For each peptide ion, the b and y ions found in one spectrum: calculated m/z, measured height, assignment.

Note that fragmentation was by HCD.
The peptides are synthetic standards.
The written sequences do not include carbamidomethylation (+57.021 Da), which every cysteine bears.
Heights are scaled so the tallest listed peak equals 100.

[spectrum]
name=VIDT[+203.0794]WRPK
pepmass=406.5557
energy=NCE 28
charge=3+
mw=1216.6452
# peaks
[147.113, 6] <y1>
[213.160, 100] <b2>
[244.166, 27] <y2>
[328.187, 30] <b3>
[400.267, 25] <y3>
[586.346, 55] <y4>

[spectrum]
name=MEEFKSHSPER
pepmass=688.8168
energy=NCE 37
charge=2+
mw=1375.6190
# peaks
[175.119, 36] <y1>
[261.090, 69] <b2>
[313.156, 7] <y5 2+>
[356.672, 6] <y6 2+>
[390.133, 46] <b3>
[401.214, 27] <y3>
[420.720, 9] <y7 2+>
[488.246, 37] <y4>
[494.254, 14] <y8 2+>
[558.775, 5] <y9 2+>
[623.297, 7] <y10 2+>
[625.305, 35] <y5>
[665.296, 4] <b5>
[712.337, 100] <y6>
[752.328, 4] <b6>
[840.432, 38] <y7>
[987.501, 30] <y8>
[1116.543, 17] <y9>
[1245.586, 8] <y10>

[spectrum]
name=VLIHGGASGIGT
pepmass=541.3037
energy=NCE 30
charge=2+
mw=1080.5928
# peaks
[120.066, 63] <y1>
[177.087, 64] <y2>
[213.160, 19] <b2>
[396.722, 7] <b9 2+>
[434.225, 5] <y5>
[453.264, 4] <b10 2+>
[463.303, 12] <b4>
[520.324, 4] <b5>
[577.346, 8] <b6>
[648.383, 19] <b7>
[735.415, 11] <b8>
[792.436, 100] <b9>
[869.448, 10] <y10>
[905.520, 81] <b10>
[962.542, 19] <b11>

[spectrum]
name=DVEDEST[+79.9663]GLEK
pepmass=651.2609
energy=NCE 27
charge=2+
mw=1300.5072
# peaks
[147.113, 22] <y1>
[215.103, 81] <b2>
[276.155, 13] <y2>
[344.145, 20] <b3>
[446.261, 21] <y4>
[459.172, 14] <b4>
[627.275, 11] <y5>
[714.307, 35] <y6>
[843.350, 19] <y7>
[958.377, 98] <y8>
[1087.419, 100] <y9>

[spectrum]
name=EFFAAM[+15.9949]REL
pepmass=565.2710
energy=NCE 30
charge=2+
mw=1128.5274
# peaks
[132.102, 18] <y1>
[277.118, 47] <b2>
[318.163, 5] <y5 2+>
[353.681, 11] <y6 2+>
[417.246, 15] <y3>
[424.187, 10] <b3>
[427.215, 26] <y7 2+>
[564.281, 41] <y4>
[635.318, 99] <y5>
[706.355, 100] <y6>
[853.424, 68] <y7>
[1000.492, 4] <y8>

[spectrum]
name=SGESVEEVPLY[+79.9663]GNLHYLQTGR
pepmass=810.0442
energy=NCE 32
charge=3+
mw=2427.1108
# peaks
[145.061, 4] <b2>
[175.119, 2] <y1>
[232.140, 1] <y2>
[274.103, 15] <b3>
[333.188, 4] <y3>
[361.135, 6] <b4>
[461.247, 4] <y4>
[574.331, 5] <y5>
[579.804, 2] <y10 2+>
[589.246, 2] <b6>
[701.319, 8] <y11 2+>
[718.289, 2] <b7>
[737.394, 9] <y6>
[757.861, 5] <y12 2+>
[806.388, 100] <y13 2+>
[817.357, 1] <b8>
[855.922, 16] <y14 2+>
[874.453, 9] <y7>
[920.443, 2] <y15 2+>
[984.964, 5] <y16 2+>
[987.537, 2] <y8>
[1034.499, 2] <y17 2+>
[1101.580, 2] <y9>
[1158.601, 6] <y10>
[1401.631, 2] <y11>
[1611.768, 4] <y13>